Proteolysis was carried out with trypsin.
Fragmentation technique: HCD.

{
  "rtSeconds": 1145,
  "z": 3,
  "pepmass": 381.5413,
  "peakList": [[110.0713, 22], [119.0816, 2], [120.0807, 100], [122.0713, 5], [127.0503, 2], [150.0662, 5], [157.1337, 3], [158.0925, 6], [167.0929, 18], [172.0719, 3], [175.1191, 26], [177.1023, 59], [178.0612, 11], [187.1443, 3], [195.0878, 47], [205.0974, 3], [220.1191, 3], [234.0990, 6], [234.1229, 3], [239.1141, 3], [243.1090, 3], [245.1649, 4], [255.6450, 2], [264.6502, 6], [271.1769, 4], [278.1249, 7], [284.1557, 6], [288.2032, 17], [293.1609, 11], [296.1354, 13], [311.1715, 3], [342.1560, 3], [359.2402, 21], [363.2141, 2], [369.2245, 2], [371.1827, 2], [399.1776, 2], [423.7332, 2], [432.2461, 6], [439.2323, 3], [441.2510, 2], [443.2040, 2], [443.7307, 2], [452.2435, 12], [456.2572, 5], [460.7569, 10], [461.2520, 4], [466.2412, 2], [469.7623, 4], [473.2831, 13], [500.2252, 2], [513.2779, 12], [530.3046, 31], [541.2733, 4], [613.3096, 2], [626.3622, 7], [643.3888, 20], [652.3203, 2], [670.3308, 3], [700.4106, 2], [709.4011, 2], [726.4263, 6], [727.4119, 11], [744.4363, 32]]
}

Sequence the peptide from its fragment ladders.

Precursor m/z 381.5413 at 3+ works out to 1141.602 Da neutral mass.

Series: y; read from: C-terminus; start: water plus a proton (19.018):
y1 175.1191: +156.1013 = R
y2 288.2032: +113.0841 = L/I
y3 359.2402: +71.0370 = A
y4 473.2831: +114.0429 = N
y5 530.3046: +57.0215 = G
y6 643.3888: +113.0842 = L/I
y7 744.4363: +101.0475 = T
Going from the last y ion to the whole peptide (MH+): 398.17 = unidentified residues

b-ion series, N-terminus onward, starting at 1.007 (a proton):
b2 205.0974: +204.0901 = a mass that would fit F + G
b4 399.1776: +194.0802 = a mass that would fit G + H
b5 500.2252: +101.0476 = T
b6 613.3096: +113.0844 = L/I
b7 670.3308: +57.0212 = G

These steps get as far as [gap 204.0901][gap 194.0802]TLGNALR, leaving the gaps open. L = Leu or Ile.

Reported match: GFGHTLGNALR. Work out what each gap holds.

204.0901 = GF (calculated 204.090)
194.0802 = GH (calculated 194.080)
The peptide's calculated mass is 1141.599 Da.

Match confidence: confident, 99%
Labelled peaks:
110.0713 immonium H
120.0807 immonium F
158.0925 y1-NH3+
167.0929 internal GH-CO
172.0719 internal GN
175.1191 y1+
177.1023 a2+
195.0878 internal GH
205.0974 b2+
234.1229 a3+
239.1141 internal HT
243.1090 internal GNA
271.1769 y2-NH3+
278.1249 internal GHT-H2O
288.2032 y2+
296.1354 internal GHT
342.1560 internal FGH
359.2402 y3+
371.1827 a4+
399.1776 b4+
432.2461 y8-H2O++
441.2510 y8++
443.2040 internal FGHT
456.2572 y4-NH3+
460.7569 y9-H2O++
461.2520 y9-NH3++
469.7623 y9++
473.2831 y4+
500.2252 b5+
513.2779 y5-NH3+
530.3046 y5+
613.3096 b6+
626.3622 y6-NH3+
643.3888 y6+
652.3203 b7-H2O+
670.3308 b7+
726.4263 y7-H2O+
727.4119 y7-NH3+
744.4363 y7+